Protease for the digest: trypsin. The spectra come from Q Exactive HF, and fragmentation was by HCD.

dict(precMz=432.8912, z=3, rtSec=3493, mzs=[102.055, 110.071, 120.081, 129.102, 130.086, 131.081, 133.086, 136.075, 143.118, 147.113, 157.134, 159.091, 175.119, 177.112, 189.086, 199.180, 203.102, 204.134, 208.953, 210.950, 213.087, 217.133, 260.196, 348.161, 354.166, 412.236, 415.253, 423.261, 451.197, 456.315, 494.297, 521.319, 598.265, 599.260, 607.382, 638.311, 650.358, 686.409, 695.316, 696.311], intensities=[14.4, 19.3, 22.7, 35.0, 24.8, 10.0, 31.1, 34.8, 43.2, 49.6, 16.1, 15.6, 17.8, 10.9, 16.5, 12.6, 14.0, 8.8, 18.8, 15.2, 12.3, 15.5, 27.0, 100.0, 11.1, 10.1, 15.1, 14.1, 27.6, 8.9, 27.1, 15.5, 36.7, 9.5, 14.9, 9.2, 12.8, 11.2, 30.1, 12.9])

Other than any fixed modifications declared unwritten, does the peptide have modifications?
No, there is none to report.

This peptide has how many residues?
Residues: 11.

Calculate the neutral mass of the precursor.
Using (m/z − 1.00728) × 3, the mass is 1295.652 Da.

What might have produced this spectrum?
ASEWHTEPVIK (confidence 0.99)

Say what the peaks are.
147.11	y1
260.20	y2
456.32	y4
686.41	y6
412.24	y7²⁺
129.10	y1-H2O
130.09	y1-NH3
131.08	a2
102.06	Imm-E
110.07	Imm-H
159.09	Imm-W